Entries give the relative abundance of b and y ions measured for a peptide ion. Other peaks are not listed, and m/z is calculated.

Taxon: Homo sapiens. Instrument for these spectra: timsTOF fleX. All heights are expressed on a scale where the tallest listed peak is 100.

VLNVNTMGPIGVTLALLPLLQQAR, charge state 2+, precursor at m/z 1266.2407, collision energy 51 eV
825.49	65	y7
938.58	95	y8
1039.56	79	b10
1051.66	77	y9
1096.58	95	b11
1122.70	100	y10

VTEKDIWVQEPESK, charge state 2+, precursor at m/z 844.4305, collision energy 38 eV
686.37	50	b6
717.34	64	y6
971.52	100	b8
1002.49	48	y8
1115.57	62	y9

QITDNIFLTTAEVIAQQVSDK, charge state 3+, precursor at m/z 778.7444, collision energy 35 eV
775.39	6	y7
825.44	4	y15 2+
832.42	2	b7
881.98	9	y16 2+
888.48	1	y8
945.50	7	b8
987.55	100	y9
996.52	4	y18 2+
1046.55	25	b9
1047.04	3	y19 2+
1103.58	7	y20 2+
1116.59	16	y10
1147.60	1	b10
1187.63	15	y11
1218.64	8	b11
1288.67	7	y12

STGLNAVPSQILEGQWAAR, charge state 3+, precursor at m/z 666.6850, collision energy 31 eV
817.40	100	y7
930.48	66	y8
955.48	69	b10
1043.56	17	y9
1068.57	42	b11

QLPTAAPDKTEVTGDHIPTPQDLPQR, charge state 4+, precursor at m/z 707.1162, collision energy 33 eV
708.87	86	y12 2+
853.45	42	y7
887.95	34	b17 2+
901.96	49	y16 2+
922.50	54	b9
952.48	67	y17 2+
954.50	90	y8
1016.53	12	y18 2+
1051.55	100	y9
1122.57	40	y20 2+
1193.60	49	y22 2+

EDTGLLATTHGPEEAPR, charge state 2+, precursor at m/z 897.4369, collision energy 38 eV
629.31	92	b6
902.45	24	b9
993.47	100	y9
1039.51	67	b10
1094.52	27	y10
1096.53	88	b11
1165.56	63	y11

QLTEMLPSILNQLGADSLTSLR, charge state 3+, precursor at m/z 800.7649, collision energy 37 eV
603.28	42	b5
791.43	43	y7
842.97	100	y16 2+
862.46	16	y8
899.51	65	y17 2+
900.45	32	b8
919.48	36	y9
1013.53	70	b9
1032.57	88	y10
1126.62	52	b10
1160.63	45	y11

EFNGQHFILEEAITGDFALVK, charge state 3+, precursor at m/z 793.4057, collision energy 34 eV
749.42	89	y7
843.91	52	b15 2+
850.47	16	y8
860.37	85	b7
901.42	39	b16 2+
963.55	100	y9
973.45	51	b8
994.53	80	y18 2+
1034.59	92	y10
1086.54	43	b9

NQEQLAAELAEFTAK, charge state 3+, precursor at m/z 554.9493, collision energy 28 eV
779.43	13	y7
884.41	15	b8
908.47	56	y8
979.51	100	y9
997.49	27	b9
1050.55	31	y10

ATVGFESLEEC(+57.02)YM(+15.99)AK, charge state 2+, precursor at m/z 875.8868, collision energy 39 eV
817.32	37	y6
934.45	42	b9
946.36	100	y7
1059.45	72	y8
1146.48	82	y9

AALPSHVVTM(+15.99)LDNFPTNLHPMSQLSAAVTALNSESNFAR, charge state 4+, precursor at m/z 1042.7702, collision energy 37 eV
924.42	47	y8
1023.53	100	b10
1037.50	79	y9
1047.52	64	y20 2+
1086.55	34	b20 2+
1108.54	51	y10
1209.59	55	y11

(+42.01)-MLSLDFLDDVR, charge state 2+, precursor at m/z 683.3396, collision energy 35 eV
749.35	100	b6
879.42	17	y7
992.50	47	y8
1079.54	88	y9
1192.62	97	y10